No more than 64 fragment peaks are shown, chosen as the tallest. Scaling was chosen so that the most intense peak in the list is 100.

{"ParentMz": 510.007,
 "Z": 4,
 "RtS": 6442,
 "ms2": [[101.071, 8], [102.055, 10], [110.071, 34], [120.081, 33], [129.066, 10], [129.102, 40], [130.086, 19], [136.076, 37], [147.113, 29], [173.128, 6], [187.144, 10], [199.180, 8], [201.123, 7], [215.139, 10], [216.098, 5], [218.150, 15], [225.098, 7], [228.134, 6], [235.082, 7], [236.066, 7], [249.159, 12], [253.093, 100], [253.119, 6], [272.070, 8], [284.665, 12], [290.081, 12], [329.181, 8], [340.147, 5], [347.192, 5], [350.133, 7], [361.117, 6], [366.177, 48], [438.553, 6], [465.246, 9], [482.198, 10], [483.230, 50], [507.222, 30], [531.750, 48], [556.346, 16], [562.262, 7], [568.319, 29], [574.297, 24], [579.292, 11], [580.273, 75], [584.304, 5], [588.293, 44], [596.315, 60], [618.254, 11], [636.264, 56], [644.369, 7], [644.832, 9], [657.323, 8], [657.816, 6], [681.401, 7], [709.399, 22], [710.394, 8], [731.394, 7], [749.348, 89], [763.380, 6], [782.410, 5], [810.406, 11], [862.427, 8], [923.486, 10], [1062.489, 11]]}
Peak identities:
immonium E 102.055
immonium H 110.071
y1-18 129.102
y1-17 130.086
y1 147.113
y2-17 201.123
y2 218.150
a2 225.098
int. NI 228.134
b2-18 235.082
b2 253.093
int. EC(cam)-18 272.070
int. EC(cam) 290.081
y3-18 329.181
y3 347.192
int. C(cam)EA 361.117
b3 366.177
b4 465.246
int. PRDN 483.230
y4 507.222
b9(2+) 531.750
b5-18 562.262
b10-18(2+) 579.292
b5 580.273
b10(2+) 588.293
int. PRDNI 596.315
y5-18 618.254
y5 636.264
b11(2+) 644.832
int. PRDNIL 709.399
y6 749.348
y7 862.427
b9 1062.489
Likeliest peptide: DHIVDPRDNILIEC(cam)EAK, 99%
Mods: carbamidomethylation on C14; Elemental formula: C86H141N25O30S; Monoisotopic mass: 2035.9997 Da; Intensity explained: 72%; Backbone bonds with an ion: 12 of 16; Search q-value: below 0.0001; Protein: Neurofascin (NFASC, O94856); Location: 50-66

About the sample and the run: The sample comes from Homo sapiens. Digestion protease: trypsin. Fragmentation mode: HCD.